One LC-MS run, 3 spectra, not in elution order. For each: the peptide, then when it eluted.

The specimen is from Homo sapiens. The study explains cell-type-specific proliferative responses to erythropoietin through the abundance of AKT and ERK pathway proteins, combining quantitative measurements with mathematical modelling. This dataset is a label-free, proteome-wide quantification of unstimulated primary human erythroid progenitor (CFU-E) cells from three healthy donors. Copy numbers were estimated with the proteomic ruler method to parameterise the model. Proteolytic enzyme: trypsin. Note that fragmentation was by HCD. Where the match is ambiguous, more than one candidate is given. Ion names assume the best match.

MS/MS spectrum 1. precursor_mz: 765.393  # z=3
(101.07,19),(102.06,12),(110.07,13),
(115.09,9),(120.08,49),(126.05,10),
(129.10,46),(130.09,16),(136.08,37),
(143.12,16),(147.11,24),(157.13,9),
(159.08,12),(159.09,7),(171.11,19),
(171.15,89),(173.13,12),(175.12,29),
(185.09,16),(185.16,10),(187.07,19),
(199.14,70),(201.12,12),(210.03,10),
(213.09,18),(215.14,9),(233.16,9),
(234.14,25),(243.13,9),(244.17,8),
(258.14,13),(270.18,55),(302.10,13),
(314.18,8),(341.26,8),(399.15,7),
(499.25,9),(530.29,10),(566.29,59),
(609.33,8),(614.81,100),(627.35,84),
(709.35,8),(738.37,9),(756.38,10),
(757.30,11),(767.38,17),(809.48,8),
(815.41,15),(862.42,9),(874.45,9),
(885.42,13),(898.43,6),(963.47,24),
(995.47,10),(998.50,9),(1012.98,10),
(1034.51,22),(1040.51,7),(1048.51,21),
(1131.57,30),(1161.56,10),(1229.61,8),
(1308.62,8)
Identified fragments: y1 (147.11), y5 (530.29), y6 (627.35), y6++ (314.18), y7 (756.38), y8 (885.42), y9 (998.50), y10 (1161.56), y15++ (862.42), y17++ (963.47), y18++ (1012.98), y19++ (1048.51), b2 (199.14), b3 (270.18), y1-H2O (129.10), y1-NH3 (130.09), y2-NH3 (258.14), y6-H2O (609.33), y7-H2O (738.37), a2 (171.15), internal VA-CO (143.12), internal GT (159.08), internal VA (171.11), internal GE (187.07), internal LE-CO (215.14), internal LE (243.13), internal DGE (302.10), Imm-Q (101.07), Imm-E (102.06), Imm-F (120.08), Imm-Y (136.08)
Matches:
1. VVAVSDGETKFYLEEPPGTQK (prob. 99%)
Retention time: 98.4 min

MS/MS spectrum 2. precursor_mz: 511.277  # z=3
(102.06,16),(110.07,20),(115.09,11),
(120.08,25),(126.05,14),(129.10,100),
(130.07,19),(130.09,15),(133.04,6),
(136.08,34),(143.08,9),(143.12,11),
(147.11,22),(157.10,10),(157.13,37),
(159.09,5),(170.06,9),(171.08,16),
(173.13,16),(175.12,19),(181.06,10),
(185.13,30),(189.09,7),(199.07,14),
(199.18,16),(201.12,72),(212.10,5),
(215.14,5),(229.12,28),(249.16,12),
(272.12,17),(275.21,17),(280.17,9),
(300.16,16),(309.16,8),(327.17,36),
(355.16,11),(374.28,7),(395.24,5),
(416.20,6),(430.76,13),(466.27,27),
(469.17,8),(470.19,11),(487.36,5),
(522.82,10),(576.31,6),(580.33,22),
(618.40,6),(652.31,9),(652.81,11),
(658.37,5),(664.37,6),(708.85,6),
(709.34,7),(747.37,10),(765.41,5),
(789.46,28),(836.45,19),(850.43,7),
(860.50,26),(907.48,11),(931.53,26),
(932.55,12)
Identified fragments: y1 (147.11), y2 (275.21), y3 (374.28), y4 (487.36), y5 (618.40), y7 (789.46), y7++ (395.24), y8 (860.50), y8++ (430.76), y9 (931.53), y9++ (466.27), y10++ (522.82), y11++ (580.33), y13++ (658.37), y1-H2O (129.10), y1-NH3 (130.09), b2-H2O (199.07), b4-H2O (355.16), b5-H2O (470.19), a1 (102.06), a2 (189.09), internal GVD (272.12), internal DIA (300.16), internal GNML (416.20)
Matches:
1. ESGVDIAAGNMLVKK (prob. 99%)
Retention time: 89.3 min

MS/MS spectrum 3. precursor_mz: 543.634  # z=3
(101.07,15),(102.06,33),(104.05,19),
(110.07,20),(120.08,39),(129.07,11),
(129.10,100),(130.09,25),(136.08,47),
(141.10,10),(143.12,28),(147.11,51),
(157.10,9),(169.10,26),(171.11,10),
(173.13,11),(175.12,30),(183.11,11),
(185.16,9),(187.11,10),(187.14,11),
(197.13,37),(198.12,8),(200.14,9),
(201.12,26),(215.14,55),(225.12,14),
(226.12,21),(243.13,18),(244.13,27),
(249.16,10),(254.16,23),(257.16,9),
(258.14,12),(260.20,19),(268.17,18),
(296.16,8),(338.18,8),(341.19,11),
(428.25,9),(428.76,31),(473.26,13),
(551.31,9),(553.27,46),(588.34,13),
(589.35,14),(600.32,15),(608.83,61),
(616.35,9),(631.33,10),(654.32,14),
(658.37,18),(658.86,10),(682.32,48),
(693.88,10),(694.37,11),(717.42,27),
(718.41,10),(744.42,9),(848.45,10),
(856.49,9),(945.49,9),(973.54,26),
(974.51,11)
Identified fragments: y1 (147.11), y5 (631.33), y6 (744.42), y8 (973.54), y9++ (551.31), y10++ (608.83), y11++ (658.37), y12++ (693.88), b2 (243.13), y1-H2O (129.10), y1-NH3 (130.09), y2-H2O (257.16), y2-NH3 (258.14), y10-NH3++ (600.32), b2-H2O (225.12), b3-H2O (296.16), a1 (102.06), a2 (215.14), Imm-Q (101.07)
Matches:
1. ELAVN[Deamidated]KTQLENIQK (prob. 90%)
2. ELAVNKTQ[Deamidated]LENIQK (prob. 10%)
Positional isomers that this scan does not fully resolve.
Retention time: 84.4 min